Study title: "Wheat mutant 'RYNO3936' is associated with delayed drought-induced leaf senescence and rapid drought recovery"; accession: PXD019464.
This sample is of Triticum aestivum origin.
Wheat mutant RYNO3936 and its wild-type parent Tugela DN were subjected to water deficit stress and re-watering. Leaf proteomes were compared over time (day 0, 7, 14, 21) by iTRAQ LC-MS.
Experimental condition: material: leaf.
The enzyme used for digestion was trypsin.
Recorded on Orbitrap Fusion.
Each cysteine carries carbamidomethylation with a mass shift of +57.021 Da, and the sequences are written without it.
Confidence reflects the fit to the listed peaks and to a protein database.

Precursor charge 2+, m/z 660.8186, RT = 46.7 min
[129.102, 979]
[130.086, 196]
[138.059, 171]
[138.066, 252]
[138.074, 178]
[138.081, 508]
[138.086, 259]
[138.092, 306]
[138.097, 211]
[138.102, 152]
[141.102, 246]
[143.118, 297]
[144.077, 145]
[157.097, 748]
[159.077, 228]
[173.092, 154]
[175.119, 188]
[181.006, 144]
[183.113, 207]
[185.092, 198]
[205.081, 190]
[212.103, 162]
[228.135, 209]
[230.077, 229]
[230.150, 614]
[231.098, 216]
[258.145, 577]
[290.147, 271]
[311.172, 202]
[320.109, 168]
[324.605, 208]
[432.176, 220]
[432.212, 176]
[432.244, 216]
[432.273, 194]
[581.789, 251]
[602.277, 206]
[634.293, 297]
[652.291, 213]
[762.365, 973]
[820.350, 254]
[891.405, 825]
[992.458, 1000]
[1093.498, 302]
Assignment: VGATTETELEDR, high
Mods: none
Share of listed intensity explained: 45%
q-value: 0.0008
Fragment annotation: 175.119 is y_1, 290.147 is y_2, 762.365 is y_6, 891.405 is y_7, 992.458 is y_8, 1093.498 is y_9, 157.097 is b_2, 228.135 is b_3, 602.277 is y_11-18(2+), 311.172 is b_4-18, 129.102 is a_2, 173.092 is int AT, 231.098 is int TE